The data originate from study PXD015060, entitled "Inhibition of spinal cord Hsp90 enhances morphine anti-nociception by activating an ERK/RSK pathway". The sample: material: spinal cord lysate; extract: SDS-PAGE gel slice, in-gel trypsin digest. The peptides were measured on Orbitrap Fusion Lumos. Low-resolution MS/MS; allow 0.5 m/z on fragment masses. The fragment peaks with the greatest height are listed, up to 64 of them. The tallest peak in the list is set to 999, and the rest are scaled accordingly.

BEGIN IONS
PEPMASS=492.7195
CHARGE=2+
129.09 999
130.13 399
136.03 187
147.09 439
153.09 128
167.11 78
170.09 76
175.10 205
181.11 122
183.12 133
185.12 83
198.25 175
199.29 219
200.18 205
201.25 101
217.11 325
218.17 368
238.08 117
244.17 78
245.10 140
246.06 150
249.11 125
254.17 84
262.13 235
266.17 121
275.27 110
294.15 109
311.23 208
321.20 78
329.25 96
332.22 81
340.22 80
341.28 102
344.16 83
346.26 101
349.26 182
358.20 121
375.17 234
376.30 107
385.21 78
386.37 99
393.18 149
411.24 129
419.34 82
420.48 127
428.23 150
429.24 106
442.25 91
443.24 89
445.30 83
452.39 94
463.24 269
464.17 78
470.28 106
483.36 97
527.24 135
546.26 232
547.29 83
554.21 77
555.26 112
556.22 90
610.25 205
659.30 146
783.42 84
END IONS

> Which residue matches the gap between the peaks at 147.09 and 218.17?
Taking the difference yields 71.08, in agreement with alanine (A), residue mass 71.04.

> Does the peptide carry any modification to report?
Reportable modification: yes; oxidation on M1 and oxidation on M4.

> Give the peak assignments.
147.09 = y1 +K, 218.17 = y2 +A, 349.26 = y3 +M, 463.24 = y4 +N, 610.25 = y5 +M[Oxidation], 419.34 = y7(2+) +NL, 262.13 = b2 +M[Oxidation]N, 375.17 = b3 +L, 129.09 = y1-H2O, 332.22 = y3-NH3, 244.17 = b2-H2O, 245.10 = b2-NH3, 358.20 = b3-NH3, 464.17 = y4 iso1

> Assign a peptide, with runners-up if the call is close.
- M[Oxidation]NLM[Oxidation]NMAK	0.99

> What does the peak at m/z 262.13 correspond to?
The signal at m/z 262.13 is annotated b2: the first 2 residues (MN), charge 1+.

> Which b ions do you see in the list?
b2 and b3.